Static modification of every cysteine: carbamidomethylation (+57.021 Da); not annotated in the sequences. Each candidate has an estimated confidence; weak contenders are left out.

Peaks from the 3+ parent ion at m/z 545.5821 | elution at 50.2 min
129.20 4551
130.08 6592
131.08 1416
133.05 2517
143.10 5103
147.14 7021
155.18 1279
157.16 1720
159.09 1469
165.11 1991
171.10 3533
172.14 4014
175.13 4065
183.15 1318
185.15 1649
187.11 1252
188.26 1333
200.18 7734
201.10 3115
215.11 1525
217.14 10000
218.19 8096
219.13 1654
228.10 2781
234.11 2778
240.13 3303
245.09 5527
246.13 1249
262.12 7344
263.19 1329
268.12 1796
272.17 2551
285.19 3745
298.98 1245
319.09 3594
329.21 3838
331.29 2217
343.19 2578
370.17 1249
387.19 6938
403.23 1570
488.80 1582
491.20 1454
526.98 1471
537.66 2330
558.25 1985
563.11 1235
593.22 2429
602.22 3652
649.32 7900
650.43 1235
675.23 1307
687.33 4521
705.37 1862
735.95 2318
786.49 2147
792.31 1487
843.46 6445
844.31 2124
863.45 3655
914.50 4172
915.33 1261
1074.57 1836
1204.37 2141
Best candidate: FNGLECAGHGTCIAK (prob. 0.99)
Mods: only the fixed ones
Chemical formula: C68H107N21O22S2
Matched intensity: 45%
Backbone bonds with an ion: 12 of 14
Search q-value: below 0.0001
Species: Prymnesium parvum
Observed mass: 1633.724 Da
Order taken from the database: F1-N2, G10-T11
Assignments:
129.20 4551 y1-H2O
130.08 6592 unassigned
131.08 1416 unassigned
133.05 2517 unassigned
143.10 5103 unassigned
147.14 7021 y1
155.18 1279 unassigned
157.16 1720 unassigned
159.09 1469 unassigned
165.11 1991 unassigned
171.10 3533 unassigned
172.14 4014 unassigned
175.13 4065 unassigned
183.15 1318 unassigned
185.15 1649 unassigned
187.11 1252 unassigned
188.26 1333 unassigned
200.18 7734 y2-H2O
201.10 3115 unassigned
215.11 1525 unassigned
217.14 10000 unassigned
218.19 8096 y2
219.13 1654 unassigned
228.10 2781 unassigned
234.11 2778 a2
240.13 3303 unassigned
245.09 5527 b2-NH3
246.13 1249 unassigned
262.12 7344 b2
263.19 1329 unassigned
268.12 1796 unassigned
272.17 2551 unassigned
285.19 3745 unassigned
298.98 1245 unassigned
319.09 3594 b3
329.21 3838 unassigned
331.29 2217 y3
343.19 2578 unassigned
370.17 1249 unassigned
387.19 6938 unassigned
403.23 1570 unassigned
488.80 1582 unassigned
491.20 1454 y4
526.98 1471 unassigned
537.66 2330 y10^2
558.25 1985 unassigned
563.11 1235 unassigned
593.22 2429 unassigned
602.22 3652 y11^2
649.32 7900 y6
650.43 1235 y6 isotope
675.23 1307 unassigned
687.33 4521 y13^2
705.37 1862 unassigned
735.95 2318 unassigned
786.49 2147 y7
792.31 1487 b7
843.46 6445 y8
844.31 2124 y8 isotope
863.45 3655 unassigned
914.50 4172 y9
915.33 1261 y9 isotope
1074.57 1836 y10
1204.37 2141 unassigned

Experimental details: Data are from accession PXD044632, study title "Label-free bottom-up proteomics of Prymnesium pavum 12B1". Taxon: Prymnesium parvum. The sample: strain: 12B1; material: lyophilized cell pellet; extract: tryptic peptides (urea/SDS lysate). Protease used: trypsin. Mass spectrometer: Orbitrap Fusion. Fragmentation method: HCD. Fragments were measured at unit resolution, so match them within 0.5 m/z.